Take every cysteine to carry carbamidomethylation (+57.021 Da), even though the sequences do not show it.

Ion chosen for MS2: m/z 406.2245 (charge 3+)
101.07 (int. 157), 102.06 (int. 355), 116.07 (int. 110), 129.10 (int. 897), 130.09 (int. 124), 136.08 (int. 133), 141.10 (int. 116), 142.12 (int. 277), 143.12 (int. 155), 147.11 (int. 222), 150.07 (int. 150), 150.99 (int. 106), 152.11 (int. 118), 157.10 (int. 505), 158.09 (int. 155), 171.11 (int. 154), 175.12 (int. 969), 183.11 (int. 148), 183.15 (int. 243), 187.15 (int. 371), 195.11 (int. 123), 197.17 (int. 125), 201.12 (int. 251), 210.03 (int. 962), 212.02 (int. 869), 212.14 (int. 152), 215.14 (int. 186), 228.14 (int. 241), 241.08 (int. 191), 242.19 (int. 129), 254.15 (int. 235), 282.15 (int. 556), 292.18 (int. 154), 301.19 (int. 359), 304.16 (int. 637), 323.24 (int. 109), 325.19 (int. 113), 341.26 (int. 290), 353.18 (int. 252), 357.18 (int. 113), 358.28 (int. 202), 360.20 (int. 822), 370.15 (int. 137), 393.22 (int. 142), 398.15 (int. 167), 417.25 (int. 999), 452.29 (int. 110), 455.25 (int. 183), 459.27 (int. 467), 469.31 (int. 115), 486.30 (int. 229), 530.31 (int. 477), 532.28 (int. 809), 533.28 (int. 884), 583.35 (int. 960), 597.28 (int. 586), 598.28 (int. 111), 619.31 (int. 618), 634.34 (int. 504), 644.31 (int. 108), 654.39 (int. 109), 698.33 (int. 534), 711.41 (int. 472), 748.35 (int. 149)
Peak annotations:
175.12  y1 +R
304.16  y2 +E
417.25  y3 +L
532.28  y4 +D
619.31  y5 +S
748.35  y6 +E
242.19  b2 +KI
341.26  b3 +V
469.31  b4 +Q
158.09  y1-NH3
323.24  b3-H2O
452.29  b4-NH3
357.18  VQE internal
101.07  imm Q
102.06  imm E
Proposed sequence: KIVQESDLER 99%
PTMs: none | Error: +4.7 ppm | Explained intensity: 27% | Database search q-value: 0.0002 | Source protein: Alpha-1,3/1,6-mannosyltransferase ALG2 (Alg2, A6KJG8) | Position in protein: 286-295 | Taxon: Rattus norvegicus | Neutral mass: 1215.652 Da | Residues the ladder does not order: K1-I2
Apparently also in the isolation window: VGAPPLEK/2 at m/z 405.74, with y1 147.11, b2 157.10, b3 228.14, b4 325.19, y4 486.30, y5 583.35, y6 654.39, y7 711.41

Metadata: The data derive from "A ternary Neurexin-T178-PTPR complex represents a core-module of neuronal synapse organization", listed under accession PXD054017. Organisms in this study: Mus musculus and Rattus norvegicus. Cleavage enzyme: trypsin. How were the ions fragmented? By HCD.